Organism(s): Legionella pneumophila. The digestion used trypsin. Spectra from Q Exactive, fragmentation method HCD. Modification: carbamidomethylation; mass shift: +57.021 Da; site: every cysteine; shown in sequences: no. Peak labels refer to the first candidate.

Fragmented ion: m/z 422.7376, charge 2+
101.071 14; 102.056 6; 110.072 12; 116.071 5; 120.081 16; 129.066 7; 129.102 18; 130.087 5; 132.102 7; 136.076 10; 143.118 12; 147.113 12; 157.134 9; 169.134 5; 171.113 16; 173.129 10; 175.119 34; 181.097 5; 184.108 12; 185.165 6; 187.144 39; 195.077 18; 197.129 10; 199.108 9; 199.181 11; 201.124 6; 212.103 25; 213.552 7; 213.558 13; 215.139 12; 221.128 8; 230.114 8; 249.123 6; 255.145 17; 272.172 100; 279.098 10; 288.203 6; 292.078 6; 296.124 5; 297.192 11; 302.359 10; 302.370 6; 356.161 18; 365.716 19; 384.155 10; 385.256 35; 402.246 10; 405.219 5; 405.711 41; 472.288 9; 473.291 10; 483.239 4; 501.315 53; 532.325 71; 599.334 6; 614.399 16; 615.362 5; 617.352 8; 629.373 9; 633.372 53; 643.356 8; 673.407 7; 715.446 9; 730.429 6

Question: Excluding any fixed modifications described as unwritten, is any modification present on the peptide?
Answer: No modifications to list.

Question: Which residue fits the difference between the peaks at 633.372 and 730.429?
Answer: Measured gap 97.057 versus residue mass 97.053: a match to proline (P).

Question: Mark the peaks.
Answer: 175.12 y1, 272.17 y2, 385.26 y3, 532.33 y4, 633.37 y5, 730.43 y6, 365.72 y6^2, 212.10 b2, 255.15 y2-17, 615.36 y5-18, 195.08 b2-17, 296.12 b3-17, 184.11 a2, 171.11 int PT-28, 181.10 int PT-18, 199.11 int PT, 221.13 int TF-28, 249.12 int TF, 120.08 imm. F

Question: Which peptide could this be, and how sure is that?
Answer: NPTFIPR
Confidence: 99%

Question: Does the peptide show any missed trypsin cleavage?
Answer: No site was missed.

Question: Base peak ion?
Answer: m/z 272.172 is y2: the last 2 residues (PR), charge 1+.

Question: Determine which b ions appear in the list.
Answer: b2.

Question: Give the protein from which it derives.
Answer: Cytochrome ubiquinol oxidase subunit I (I8Y58_000919, A0AAN5KPW6), residues 174 to 180 (shared; other genes: 5).